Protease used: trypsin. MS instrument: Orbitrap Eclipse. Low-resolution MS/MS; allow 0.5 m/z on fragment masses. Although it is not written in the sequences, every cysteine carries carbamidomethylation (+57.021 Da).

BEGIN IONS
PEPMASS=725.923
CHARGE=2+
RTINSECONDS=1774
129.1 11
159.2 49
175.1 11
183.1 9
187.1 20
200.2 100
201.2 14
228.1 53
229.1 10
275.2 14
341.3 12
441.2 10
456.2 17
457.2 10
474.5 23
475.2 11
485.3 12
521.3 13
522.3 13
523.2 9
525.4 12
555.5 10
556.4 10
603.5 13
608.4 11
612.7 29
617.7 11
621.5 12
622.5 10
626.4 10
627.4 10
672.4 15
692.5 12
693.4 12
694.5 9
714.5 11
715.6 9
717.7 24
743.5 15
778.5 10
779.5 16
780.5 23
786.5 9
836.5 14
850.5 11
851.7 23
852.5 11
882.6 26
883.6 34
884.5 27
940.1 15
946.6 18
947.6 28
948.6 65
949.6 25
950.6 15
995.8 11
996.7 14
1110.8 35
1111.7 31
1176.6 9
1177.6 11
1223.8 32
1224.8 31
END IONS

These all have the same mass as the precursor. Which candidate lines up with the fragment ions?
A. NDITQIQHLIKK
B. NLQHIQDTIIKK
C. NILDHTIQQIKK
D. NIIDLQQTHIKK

It's D: NIIDLQQTHIKK.

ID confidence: 99%
Peak identities:
y2+ 275.2
y4+ 525.4
y5+ 626.4
y7+ 882.6
y8+ 995.8
y9+ 1110.8
y10+ 1223.8
y10++ 612.7
b2+ 228.1
b3+ 341.3
b4+ 456.2
b10+ 1176.6
y5-H2O+ 608.4
a2+ 200.2
y9+ iso1 1111.7
y10+ iso1 1224.8